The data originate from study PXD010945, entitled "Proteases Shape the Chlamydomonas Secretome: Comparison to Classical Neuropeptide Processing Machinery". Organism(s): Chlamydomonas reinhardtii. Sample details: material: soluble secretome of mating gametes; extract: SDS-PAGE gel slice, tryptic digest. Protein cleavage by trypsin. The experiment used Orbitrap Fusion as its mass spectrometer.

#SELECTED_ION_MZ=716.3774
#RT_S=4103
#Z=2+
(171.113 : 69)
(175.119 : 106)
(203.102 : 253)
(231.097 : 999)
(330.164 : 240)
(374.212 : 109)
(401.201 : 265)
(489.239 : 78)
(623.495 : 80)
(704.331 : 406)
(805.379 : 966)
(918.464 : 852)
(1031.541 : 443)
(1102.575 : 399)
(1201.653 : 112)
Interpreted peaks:
175.119: y1
374.212: y3
489.239: y4
704.331: y6
805.379: y7
918.464: y8
1031.541: y9
1102.575: y10
1201.653: y11
231.097: b2
330.164: b3
401.201: b4
203.102: a2
171.113: internal VA
First choice: TEVALLTSQDQAR (prob. 0.99)
Formula: C59H102N18O23
Calculated monoisotopic mass: 1430.7365 Da
Bonds covered: 9 of 12
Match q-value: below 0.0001
Protein: Epidermal growth factor receptor substrate 15 (CHLRE_06g304800v5, A0A2K3DR92)
Residues: 408-420
Precursor neutral mass: 1430.740 Da